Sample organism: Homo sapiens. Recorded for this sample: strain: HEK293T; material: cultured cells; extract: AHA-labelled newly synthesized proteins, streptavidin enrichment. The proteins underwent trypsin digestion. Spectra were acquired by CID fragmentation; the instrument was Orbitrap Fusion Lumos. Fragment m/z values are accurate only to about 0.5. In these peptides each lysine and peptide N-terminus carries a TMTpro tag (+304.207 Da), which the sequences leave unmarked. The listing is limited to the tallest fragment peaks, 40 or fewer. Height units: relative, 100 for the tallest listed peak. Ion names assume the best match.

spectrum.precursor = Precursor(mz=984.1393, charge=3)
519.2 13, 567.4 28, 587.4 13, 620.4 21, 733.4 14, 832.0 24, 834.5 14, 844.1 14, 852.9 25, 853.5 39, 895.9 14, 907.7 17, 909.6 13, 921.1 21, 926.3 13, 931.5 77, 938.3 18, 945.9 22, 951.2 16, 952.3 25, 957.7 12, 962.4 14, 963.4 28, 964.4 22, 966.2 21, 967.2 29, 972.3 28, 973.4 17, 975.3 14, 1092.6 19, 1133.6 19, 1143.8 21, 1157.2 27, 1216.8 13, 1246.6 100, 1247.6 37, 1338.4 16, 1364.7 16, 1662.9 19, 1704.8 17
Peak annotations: y4 at 519.2 | y5 at 620.4 | y6 at 733.4 | y7 at 834.5 | y8 at 963.4 | y9 at 1092.6 | y15 at 1704.8 | y15++ at 852.9 | y16++ at 909.6 | b7 at 1133.6 | b7++ at 567.4 | b8 at 1246.6 | b19++ at 1216.8 | b21++ at 1338.4 | y15-H2O++ at 844.1 | b14-H2O++ at 921.1 | b18-H2O++ at 1157.2 | b8 iso1 at 1247.6
Top hit: AEQENQELPDEGTLEETLTNETR (90%)
Mods: only the fixed ones | Molecular formula: C115[13C]7H197N31[15N]2O51 | Precursor mass error: -1.7 ppm | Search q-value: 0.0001 | Species: Homo sapiens | Neutral mass: 2949.396 Da